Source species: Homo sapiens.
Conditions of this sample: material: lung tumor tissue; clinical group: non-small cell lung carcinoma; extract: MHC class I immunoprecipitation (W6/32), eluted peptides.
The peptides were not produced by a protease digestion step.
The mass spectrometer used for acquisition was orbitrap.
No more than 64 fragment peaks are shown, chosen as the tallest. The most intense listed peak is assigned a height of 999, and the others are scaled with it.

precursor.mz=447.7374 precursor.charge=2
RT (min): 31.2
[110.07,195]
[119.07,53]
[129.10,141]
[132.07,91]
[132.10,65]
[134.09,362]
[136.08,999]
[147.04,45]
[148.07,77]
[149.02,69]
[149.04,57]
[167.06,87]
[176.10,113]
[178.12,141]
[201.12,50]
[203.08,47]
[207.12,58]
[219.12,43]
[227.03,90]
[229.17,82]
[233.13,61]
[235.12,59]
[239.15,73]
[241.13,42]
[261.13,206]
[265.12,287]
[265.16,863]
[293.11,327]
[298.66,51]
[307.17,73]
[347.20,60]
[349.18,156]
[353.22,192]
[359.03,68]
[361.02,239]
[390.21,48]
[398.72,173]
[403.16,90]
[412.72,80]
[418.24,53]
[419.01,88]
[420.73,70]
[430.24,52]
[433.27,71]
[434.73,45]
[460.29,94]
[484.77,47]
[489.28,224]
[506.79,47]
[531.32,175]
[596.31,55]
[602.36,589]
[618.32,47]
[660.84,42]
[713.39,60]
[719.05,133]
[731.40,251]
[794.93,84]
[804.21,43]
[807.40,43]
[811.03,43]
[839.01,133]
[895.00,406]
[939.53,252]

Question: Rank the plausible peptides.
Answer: YEAAATRL [firm, 99%]

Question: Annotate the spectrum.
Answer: 132.10: y1; 136.08: Imm-Y; 265.12: a2; 293.11: b2; 460.29: y4; 531.32: y5; 602.36: y6; 713.39: y7-H2O; 731.40: y7

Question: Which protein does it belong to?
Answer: Protein disulfide-isomerase A3 (PDIA3, P30101), residues 67 to 74.

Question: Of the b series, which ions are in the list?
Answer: b2.

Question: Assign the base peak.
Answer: m/z 136.08 = Imm-Y; the immonium ion of tyrosine.

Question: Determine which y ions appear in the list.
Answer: y1, y4, y5, y6 and y7.